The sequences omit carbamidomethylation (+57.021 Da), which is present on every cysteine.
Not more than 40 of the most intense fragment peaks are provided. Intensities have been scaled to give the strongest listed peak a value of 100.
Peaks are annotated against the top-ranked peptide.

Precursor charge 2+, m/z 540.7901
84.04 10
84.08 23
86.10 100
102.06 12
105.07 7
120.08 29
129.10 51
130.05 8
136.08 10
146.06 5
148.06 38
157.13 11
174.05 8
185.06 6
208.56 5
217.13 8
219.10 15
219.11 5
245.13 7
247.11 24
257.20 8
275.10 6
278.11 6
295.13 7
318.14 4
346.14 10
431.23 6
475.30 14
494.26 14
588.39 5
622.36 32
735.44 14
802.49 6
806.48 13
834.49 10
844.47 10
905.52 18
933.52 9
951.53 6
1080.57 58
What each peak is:
m/z 84.04: a1
m/z 84.08: immonium K-NH3
m/z 86.10: immonium L/I
m/z 102.06: immonium E
m/z 120.08: immonium F
m/z 130.05: y1-H2O
m/z 136.08: immonium Y
m/z 148.06: y1
m/z 219.10: y2
m/z 219.11: int FA
m/z 247.11: a2
m/z 257.20: int KK
m/z 275.10: b2
m/z 318.14: a3
m/z 346.14: b3
m/z 475.30: int KKFA
m/z 494.26: y4
m/z 622.36: y5
m/z 735.44: y6
m/z 806.48: y7
m/z 844.47: b7-H2O
m/z 905.52: a8
m/z 933.52: b8
m/z 951.53: y8-H2O
m/z 1080.57: precursor
Candidates:
1) [Gln->pyro-Glu]-QYAIKKFAE [99%]
Mods: cyclisation to pyroglutamate on the N-terminus
Calculated mass: 1079.5651 Da
Mass error: +0.5 ppm
Explained intensity: 77%
From protein: T-complex protein 1 subunit theta (CCT8, P50990)
Location: 435-443
Organism: Homo sapiens
Observed mass: 1079.566 Da

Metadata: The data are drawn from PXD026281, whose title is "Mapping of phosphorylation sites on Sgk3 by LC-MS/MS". Biological source: Homo sapiens. Sample conditions: strain: HEK 293T cells (expression host); material: purified recombinant Sgk3 protein; extract: GluC digest. For digestion, Glu-C was used. Instrument used: Q Exactive. Peaks come from MaxQuant's processed lists, in which most multiply charged fragments are given as 1+.